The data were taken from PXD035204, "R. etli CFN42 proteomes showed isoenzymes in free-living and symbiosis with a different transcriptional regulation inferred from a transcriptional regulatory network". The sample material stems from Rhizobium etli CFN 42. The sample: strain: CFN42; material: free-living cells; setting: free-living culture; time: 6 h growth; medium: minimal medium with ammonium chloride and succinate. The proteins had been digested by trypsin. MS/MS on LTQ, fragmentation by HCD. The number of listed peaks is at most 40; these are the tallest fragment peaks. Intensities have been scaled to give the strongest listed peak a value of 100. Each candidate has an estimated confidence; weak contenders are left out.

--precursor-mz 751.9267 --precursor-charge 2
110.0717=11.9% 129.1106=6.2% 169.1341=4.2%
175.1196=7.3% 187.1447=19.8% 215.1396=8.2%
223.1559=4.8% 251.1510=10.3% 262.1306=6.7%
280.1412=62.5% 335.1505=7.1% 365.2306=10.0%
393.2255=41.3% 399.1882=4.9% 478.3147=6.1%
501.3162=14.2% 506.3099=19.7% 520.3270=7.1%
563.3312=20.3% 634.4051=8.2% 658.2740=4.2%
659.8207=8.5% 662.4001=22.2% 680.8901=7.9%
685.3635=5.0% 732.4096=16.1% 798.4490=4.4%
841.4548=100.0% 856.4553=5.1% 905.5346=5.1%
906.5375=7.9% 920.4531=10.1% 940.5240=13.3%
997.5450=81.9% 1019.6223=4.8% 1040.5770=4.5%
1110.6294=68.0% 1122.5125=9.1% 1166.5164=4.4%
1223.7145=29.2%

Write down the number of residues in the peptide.
It contains 15 residues.

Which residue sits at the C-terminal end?
R = arginine.

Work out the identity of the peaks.
y1+ +R (175.12) | y4+ +NVI (501.32) | y8+ (841.45) | y9+ +V (940.52) | y10+ +G (997.55) | y11+ +L (1110.63) | y12+ +L (1223.71) | y13++ +H (680.89) | b3+ +AAH (280.14) | b4+ +L (393.23) | b5+ +L (506.31) | b6+ +G (563.33) | b7+ +V (662.40) | b3-H2O+ (262.13) | a4+ (365.23) | a5+ (478.31) | a7+ (634.41) | internal HL-CO (223.16) | internal HL (251.15) | immonium H (110.07)

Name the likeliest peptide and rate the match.
#1 AAHLLGVPAGDNVIR (99%)

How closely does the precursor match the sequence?
A theoretical m/z of 751.9255 puts the error at +1.6 ppm.

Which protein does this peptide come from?
Acetylornithine aminotransferase (argD, Q2KCV1), residues 350 to 364.